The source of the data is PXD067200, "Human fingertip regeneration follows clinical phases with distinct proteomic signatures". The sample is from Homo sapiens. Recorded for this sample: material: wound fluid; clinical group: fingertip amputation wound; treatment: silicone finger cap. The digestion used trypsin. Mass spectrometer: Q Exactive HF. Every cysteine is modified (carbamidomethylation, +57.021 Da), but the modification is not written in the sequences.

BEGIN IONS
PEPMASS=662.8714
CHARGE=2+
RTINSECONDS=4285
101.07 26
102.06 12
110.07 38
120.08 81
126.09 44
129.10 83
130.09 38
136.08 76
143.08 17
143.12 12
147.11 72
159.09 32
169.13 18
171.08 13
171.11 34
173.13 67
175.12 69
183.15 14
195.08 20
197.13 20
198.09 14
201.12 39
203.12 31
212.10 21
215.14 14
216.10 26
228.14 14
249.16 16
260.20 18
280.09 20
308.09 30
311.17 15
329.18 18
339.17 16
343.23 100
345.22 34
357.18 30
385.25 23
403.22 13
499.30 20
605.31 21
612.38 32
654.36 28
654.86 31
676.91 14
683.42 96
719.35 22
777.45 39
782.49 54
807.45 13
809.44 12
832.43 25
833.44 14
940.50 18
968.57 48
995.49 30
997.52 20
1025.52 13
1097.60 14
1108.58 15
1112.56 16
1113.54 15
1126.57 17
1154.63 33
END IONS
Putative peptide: (+42.01)-KGEWVALNPLR - moderate, 70%; else K(+42.01)GEWVALNPLR - very weak, 20%
Source protein: Complement factor H (CFH, P08603)
Residues: 68-78
Species: Homo sapiens
Peak annotations, taking the likeliest candidate: 683.42 [y(6)] | 175.12 [y(1)] | 782.49 [y(7)] | 968.57 [y(8)] | 171.11 [b(1)] | 1154.63 [y(10)] | 159.09 [W immonium] | 612.38 [y(5)] | 654.86 [prec-NH3++ iso1] | 357.18 [b(3)] | 654.36 [prec-NH3++] | 385.25 [y(3)] | 499.30 [y(4)] | 329.18 [a(3)] | 339.17 [b(3)-H2O] | 228.14 [b(2)] | 102.06 [E immonium] | 143.12 [a(1)]